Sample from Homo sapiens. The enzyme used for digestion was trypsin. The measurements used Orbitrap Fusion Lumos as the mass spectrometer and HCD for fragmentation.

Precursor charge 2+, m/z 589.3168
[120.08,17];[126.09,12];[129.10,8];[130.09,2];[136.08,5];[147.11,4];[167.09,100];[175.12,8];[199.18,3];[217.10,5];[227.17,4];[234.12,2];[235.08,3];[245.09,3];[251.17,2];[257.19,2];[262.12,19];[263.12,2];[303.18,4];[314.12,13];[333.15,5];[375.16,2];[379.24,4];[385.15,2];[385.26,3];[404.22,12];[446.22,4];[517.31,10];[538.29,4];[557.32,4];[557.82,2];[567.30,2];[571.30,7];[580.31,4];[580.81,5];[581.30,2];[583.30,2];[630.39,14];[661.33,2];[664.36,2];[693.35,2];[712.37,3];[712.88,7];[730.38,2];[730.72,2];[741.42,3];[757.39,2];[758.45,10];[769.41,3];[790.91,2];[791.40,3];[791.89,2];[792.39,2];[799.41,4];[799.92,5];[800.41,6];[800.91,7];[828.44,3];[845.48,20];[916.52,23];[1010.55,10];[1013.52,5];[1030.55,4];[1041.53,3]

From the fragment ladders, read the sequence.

The 2+ precursor at m/z 589.3168 corresponds to a neutral mass of 1176.619 Da.

y series, read from the C-terminus, beginning at water plus a proton (19.018):
y1 175.12: +156.10 = R
y2 303.18: +128.06 = Q
y3 404.22: +101.04 = T
y4 517.31: +113.09 = L/I
y5 630.39: +113.08 = L/I
y6 758.45: +128.06 = Q
y7 845.48: +87.03 = S
y8 916.52: +71.04 = A
y9 1030.55: +114.03 = N
The last y ion falls 147.08 short of MH+, which corresponds to F

b-ion ladder, read starting at the N-terminus, from a single proton (1.007):
b2 262.12: +261.11 = possibly F + N
b3 333.15: +71.03 = A
b ion 661.33: +328.18 = an unresolved gap

The peptide in the match is FNASQLITQR, at 1176.625 Da by calculation. The steps do not tell L from I, so the letters chosen there are not shown by the ladders.

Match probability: 99%
Peak assignments: imm F 120.08 | y1 175.12 | a2 234.12 | b2-NH3 245.09 | b2 262.12 | y2 303.18 | b3 333.15 | y3 404.22 | y4 517.31 | p-H2O++ 580.31 | p-NH3++ 580.81 | y5 630.39 | b6 661.33 | y6-NH3 741.42 | b7-NH3 757.39 | y6 758.45 | y7 845.48 | y8 916.52 | y9 1030.55